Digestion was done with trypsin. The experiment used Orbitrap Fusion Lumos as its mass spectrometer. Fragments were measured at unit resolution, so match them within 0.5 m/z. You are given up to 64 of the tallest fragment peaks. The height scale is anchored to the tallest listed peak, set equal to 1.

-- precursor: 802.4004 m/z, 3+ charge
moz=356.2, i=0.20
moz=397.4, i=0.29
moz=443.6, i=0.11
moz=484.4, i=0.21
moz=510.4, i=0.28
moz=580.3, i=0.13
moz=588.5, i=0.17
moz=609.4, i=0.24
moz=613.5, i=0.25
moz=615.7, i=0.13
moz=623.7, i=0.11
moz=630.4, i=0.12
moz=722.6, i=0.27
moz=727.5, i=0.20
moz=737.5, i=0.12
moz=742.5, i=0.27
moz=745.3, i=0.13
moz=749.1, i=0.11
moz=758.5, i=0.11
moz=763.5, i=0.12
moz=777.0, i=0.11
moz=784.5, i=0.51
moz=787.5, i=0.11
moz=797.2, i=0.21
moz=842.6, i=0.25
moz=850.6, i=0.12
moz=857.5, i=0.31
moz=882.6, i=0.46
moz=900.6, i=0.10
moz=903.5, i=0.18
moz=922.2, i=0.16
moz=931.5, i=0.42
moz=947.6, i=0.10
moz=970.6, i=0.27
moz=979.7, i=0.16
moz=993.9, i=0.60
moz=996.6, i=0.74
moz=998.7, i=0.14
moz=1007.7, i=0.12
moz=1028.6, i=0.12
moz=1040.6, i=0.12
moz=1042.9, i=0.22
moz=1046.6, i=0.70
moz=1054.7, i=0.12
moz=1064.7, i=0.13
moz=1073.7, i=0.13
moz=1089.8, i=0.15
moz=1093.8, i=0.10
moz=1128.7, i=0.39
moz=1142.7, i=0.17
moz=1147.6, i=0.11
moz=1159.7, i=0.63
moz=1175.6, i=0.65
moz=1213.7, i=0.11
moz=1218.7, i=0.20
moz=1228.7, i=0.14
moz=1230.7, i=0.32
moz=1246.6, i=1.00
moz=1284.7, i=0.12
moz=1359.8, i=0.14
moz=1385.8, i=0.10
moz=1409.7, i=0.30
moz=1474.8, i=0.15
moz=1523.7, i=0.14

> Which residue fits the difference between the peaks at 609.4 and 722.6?
With a residue mass of 113.1, leucine or isoleucine (L/I) matches the gap of 113.2.

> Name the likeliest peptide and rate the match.
  DRLVENGFDEAYNC(+57.02)LVIHLK (prob. 98%)

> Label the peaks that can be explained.
y3 (397.4) | b4 (484.4) | y4 (510.4) | b10^2 (588.5) | y5 (609.4) | b5 (613.5) | y6 (722.6) | b6 (727.5) | b7 (784.5) | b14^2 (842.6) | y7 (882.6) | a8 (903.5) | b8 (931.5) | y8 (996.6) | b9-H2O (1028.6) | b9 (1046.6) | b18-H2O^2 (1064.7) | b18^2 (1073.7) | y9-NH3 (1142.7) | y9 (1159.7) | b10 (1175.6) | y10-NH3 (1213.7) | b11-H2O (1228.7) | y10 (1230.7) | b11 (1246.6) | y11 (1359.8) | b12 (1409.7) | y12 (1474.8) | b13 (1523.7)

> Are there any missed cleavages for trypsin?
1, on the C-terminal side of R2.